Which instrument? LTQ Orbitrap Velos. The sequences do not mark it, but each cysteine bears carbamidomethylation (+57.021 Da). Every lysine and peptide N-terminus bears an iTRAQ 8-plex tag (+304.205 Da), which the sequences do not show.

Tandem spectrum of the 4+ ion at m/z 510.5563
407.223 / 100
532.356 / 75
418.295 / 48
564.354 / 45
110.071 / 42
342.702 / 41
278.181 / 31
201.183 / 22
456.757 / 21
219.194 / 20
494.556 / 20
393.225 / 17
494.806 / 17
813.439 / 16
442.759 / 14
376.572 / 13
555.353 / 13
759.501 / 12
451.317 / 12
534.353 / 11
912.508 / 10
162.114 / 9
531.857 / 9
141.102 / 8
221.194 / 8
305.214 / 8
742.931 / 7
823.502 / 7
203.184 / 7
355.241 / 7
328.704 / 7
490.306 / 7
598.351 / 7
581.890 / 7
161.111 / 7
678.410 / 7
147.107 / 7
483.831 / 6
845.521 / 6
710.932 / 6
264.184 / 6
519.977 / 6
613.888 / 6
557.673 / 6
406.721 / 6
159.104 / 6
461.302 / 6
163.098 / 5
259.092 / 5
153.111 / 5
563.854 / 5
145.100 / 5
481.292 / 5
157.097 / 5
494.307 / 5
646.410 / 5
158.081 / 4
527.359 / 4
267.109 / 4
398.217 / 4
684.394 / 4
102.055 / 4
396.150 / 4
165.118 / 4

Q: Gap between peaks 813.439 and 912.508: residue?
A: A gap of 99.069 fits valine (V), residue mass 99.068.

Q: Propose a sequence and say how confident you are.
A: LHEEVPKM[+15.9949]K (99%)

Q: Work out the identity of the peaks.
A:
407.223,b4++
532.356,y4-CH4SO++
418.295,b1
564.354,y4++
110.071,imm(H)
342.702,b3++
278.181,b2++
456.757,b5++
494.556,prec-CH4SO++++
494.806,prec-CH4SO++++ isotope
813.439,b4
376.572,y4+++
555.353,b2
451.317,y1
534.353,y2-CH4SO
912.508,b5
305.214,whole tag
742.931,y7++
598.351,y2
581.890,y5-CH4SO++
678.410,y6++
710.932,y7-CH4SO++
613.888,y5++
259.092,internal-EE
481.292,b7+++
646.410,y6-CH4SO++
527.359,a2
267.109,internal-HE
398.217,b4-H2O++
684.394,b3
102.055,imm(E)
396.150,internal-HEE